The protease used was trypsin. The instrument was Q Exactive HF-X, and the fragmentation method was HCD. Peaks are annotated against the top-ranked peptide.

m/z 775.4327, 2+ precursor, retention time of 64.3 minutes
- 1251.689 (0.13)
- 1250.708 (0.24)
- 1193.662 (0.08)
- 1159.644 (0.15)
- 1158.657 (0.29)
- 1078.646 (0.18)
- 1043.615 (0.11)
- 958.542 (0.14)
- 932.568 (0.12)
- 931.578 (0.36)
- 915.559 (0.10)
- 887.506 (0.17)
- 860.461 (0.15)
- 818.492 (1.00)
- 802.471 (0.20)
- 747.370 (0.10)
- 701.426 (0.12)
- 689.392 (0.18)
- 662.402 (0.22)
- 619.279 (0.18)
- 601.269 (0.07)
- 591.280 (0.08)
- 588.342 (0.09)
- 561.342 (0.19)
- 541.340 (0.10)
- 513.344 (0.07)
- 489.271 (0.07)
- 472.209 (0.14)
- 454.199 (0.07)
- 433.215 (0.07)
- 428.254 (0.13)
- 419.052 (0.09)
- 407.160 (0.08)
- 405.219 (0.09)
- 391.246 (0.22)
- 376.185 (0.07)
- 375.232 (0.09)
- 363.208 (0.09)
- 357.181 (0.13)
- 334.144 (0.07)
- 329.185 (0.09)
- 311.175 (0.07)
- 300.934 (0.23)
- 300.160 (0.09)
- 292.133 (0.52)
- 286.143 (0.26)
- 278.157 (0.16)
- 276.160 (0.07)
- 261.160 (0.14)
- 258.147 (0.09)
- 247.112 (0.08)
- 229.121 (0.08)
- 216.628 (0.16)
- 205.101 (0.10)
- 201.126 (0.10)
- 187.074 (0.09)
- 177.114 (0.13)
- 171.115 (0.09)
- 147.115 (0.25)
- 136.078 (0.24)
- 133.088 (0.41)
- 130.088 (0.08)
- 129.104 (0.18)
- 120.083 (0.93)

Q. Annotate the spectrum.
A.
  147.115 y1+ +K
  278.157 y2+ +M
  391.246 y3+ +I
  662.402 y6+ +TGI
  818.492 y8+ +GV
  931.578 y9+ +I
  1078.646 y10+ +F
  1250.708 y12+ +GD
  187.074 b2+ +AD
  300.160 b3+ +L
  357.181 b4+ +G
  472.209 b5+ +D
  619.279 b6+ +F
  129.104 y1-H2O+
  130.088 y1-NH3+
  588.342 y11-H2O++
  454.199 b5-H2O+
  601.269 b6-H2O+
  329.185 a4+
  258.147 int. GVT
  286.143 int. DLG
  433.215 int. LGDF
  120.083 Imm-F

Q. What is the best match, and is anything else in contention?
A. ADLGDFIGVTGIIMK
ID confidence: confident, 99%

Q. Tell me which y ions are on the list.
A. y1, y2, y3, y6, y8, y9, y10 and y12.